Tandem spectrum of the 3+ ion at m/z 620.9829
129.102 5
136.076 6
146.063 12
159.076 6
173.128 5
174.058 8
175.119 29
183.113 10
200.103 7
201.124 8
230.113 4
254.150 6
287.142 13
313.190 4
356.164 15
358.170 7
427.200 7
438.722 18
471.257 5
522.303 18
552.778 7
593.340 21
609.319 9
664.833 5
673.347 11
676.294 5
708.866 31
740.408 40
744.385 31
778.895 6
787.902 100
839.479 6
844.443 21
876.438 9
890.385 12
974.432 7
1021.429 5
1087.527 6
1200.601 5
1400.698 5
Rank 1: (ac)-MISAAQLLDELMGRDR
Confidence: high, 99%
Molecular formula: C77H133N23O26S2 | Calculated mass: 1859.9234 Da | Precursor mass error: +1.9 ppm | Share of listed intensity explained: 75% | Bond coverage: 9 of 15 | Taxon: Homo sapiens | Precursor neutral mass: 1859.927 Da | Stretches of unproven order: L8-D9, E10-D15
Fragment matches:
146.063 → a(1)
159.076 → int. SA
173.128 → int. IS-CO
174.058 → b(1)
175.119 → y(1)
183.113 → int. IS-H2O
200.103 → int. AQ
201.124 → int. IS
230.113 → int. SAA
287.142 → b(2)
313.190 → int. AQL
356.164 → b(3)-H2O
358.170 → int. SAAQ
427.200 → b(4)-H2O
438.722 → y(7)++
552.778 → y(9)++
609.319 → y(10)++
664.833 → y(11)-NH3++
673.347 → y(11)++
708.866 → y(12)++
744.385 → y(13)++
778.895 → y(14)-H2O++
787.902 → y(14)++
844.443 → y(15)++
876.438 → y(7)
974.432 → y(8)-NH3
1087.527 → y(9)-NH3
1200.601 → y(10)-NH3

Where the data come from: Sample from Homo sapiens. The protease here was trypsin. Frag. method: HCD.